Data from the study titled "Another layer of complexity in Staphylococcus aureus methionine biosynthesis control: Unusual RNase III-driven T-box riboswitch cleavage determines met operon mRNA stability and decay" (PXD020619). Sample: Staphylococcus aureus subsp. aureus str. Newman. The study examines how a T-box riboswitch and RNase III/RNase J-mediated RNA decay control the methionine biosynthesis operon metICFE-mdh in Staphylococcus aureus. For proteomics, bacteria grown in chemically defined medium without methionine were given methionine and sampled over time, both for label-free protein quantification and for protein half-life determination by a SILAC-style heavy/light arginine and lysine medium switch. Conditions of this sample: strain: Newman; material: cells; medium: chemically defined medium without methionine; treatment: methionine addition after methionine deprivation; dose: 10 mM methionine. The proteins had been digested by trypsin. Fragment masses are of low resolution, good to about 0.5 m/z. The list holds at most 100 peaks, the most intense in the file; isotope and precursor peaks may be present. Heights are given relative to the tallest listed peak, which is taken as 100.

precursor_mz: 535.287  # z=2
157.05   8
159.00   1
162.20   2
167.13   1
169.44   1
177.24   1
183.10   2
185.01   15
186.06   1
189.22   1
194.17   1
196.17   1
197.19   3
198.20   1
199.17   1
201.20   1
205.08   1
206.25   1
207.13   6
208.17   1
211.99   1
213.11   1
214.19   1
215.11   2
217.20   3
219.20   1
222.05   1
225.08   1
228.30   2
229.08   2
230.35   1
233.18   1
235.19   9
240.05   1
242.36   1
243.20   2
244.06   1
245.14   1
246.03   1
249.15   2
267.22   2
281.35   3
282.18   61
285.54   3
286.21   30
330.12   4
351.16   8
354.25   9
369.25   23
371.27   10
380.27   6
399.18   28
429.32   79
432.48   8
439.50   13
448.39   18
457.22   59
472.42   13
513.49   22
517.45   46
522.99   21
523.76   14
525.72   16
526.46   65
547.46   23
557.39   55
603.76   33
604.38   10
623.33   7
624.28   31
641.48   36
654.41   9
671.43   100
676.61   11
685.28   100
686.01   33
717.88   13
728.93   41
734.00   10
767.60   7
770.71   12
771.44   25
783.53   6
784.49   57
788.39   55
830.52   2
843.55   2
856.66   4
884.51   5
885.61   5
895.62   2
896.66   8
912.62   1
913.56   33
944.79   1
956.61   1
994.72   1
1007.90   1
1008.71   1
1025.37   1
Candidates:
1) GVEINGAFPR[Label:13C(6)15N(4)]: 99%
Calculated monoisotopic mass: 1068.5592 Da; Share of listed intensity explained: 55%; Bond coverage: 6 of 9; Species: Staphylococcus aureus; Neutral mass: 1068.559 Da; Residues whose order the peaks leave open: G1-V2, G6-A7, P9-R10
Peak annotations:
- y6, 671.43
- y3, 429.32
- prec-H2O++, 526.46
- y2, 282.18
- y8++, 457.22
- y7, 784.49
- y5, 557.39
- b8, 788.39
- b7, 641.48
- y8, 913.56
- b3, 286.21
- b4, 399.18
- b8-NH3, 771.44
- y8-H2O++, 448.39
- a4, 371.27
- y6-NH3, 654.41
- b2, 157.05
- y8-NH3, 896.66
- b7-H2O, 623.33
- y7-NH3, 767.60
- y8-H2O, 895.62